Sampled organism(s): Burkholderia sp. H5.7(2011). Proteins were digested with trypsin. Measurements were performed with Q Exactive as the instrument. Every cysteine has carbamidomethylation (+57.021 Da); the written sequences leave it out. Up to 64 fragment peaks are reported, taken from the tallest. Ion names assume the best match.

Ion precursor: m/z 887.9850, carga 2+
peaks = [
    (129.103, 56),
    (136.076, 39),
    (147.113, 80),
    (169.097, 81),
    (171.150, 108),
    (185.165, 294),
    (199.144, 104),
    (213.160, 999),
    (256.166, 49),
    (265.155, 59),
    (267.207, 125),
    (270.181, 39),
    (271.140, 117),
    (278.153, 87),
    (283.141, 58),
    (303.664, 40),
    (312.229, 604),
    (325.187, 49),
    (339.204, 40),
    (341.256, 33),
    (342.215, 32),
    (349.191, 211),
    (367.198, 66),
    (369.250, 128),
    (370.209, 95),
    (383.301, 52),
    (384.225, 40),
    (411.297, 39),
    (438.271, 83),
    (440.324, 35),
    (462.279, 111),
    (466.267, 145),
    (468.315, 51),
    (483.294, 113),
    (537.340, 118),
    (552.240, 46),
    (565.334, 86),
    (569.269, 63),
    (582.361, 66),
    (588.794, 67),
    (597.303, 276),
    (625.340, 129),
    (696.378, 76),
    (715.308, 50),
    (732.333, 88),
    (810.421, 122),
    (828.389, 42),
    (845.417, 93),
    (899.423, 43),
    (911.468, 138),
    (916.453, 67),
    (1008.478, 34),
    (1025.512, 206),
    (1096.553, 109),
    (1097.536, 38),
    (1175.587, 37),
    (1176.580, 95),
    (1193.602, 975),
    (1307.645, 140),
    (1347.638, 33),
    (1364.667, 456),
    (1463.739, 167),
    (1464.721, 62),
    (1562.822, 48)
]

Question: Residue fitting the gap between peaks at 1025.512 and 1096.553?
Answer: Observed 71.041, residue mass 71.037, matched to alanine (A).

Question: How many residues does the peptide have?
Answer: A total of 17 residues.

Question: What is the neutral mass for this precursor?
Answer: 1773.955 Da, obtained as 2 × (m/z − 1.00728).

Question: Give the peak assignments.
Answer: 147.113 = y_1; 278.153 = y_2; 349.191 = y_3; 462.279 = y_4; 625.340 = y_5; 696.378 = y_6; 810.421 = y_7; 911.468 = y_8; 1025.512 = y_9; 1096.553 = y_10; 1193.602 = y_11; 597.303 = y_11^2+; 1307.645 = y_12; 1364.667 = y_13; 1463.739 = y_14; 213.160 = b_2; 312.229 = b_3; 411.297 = b_4; 468.315 = b_5; 582.361 = b_6; 129.103 = y_1-H2O; 1008.478 = y_9-NH3; 1175.587 = y_11-H2O; 1176.580 = y_11-NH3; 588.794 = y_11-NH3^2+; 1347.638 = y_13-NH3; 565.334 = b_6-NH3; 185.165 = a_2; 383.301 = a_4; 440.324 = a_5; 169.097 = int. PA; 171.150 = int. VV-CO; 199.144 = int. VV; 256.166 = int. VVG; 271.140 = int. VGN; 283.141 = int. NPA; 369.250 = int. LVVG; 370.209 = int. VVGN; 569.269 = int. PANTNA; 136.076 = imm. Y

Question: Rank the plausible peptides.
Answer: VLVVGNPANTNAYIAMK - 99%

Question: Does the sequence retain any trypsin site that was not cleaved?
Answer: No, none.

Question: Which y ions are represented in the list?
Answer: y1, y2, y3, y4, y5, y6, y7, y8, y9, y10, y11, y12, y13 and y14.

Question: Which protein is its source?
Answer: Malate dehydrogenase (mdh, A0A2S8IG79, Burkholderia cepacia), residues 127 to 143; it is shared, with other genes numbering 1.